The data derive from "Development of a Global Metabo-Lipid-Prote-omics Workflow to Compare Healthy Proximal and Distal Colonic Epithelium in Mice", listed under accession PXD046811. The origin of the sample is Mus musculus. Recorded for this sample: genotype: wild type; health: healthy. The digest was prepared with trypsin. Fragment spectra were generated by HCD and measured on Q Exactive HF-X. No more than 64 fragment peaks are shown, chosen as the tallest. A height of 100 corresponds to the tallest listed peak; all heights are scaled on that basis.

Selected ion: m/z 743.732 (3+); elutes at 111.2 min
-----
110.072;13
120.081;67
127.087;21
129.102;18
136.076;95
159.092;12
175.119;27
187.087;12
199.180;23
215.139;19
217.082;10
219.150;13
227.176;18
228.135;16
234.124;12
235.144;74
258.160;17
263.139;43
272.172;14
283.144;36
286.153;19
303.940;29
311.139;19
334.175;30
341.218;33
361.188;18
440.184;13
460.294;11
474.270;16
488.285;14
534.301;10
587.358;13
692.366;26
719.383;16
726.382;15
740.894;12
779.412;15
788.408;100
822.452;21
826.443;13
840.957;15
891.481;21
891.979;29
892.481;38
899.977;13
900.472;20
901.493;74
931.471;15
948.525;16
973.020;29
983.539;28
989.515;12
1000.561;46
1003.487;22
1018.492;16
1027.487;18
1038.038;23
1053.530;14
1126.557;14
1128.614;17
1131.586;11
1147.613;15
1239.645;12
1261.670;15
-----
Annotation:
y1 175.119
y9 1027.487
y10 1126.557
y11 1239.645
y13 2+ 740.894
y15 2+ 840.957
y16 2+ 891.481
y18 2+ 983.539
b2 263.139
b3 334.175
y2-NH3 286.153
b15-NH3 2+ 826.443
a2 235.144
int QLV 341.218
imm(H) 110.072
imm(Y) 136.076
y16 2+ isotope 891.979
y16 2+ 2nd isotope 892.481
Peptide: YVALTSLLQLVQSDHSAVQR at M+1
Confidence in the match: fair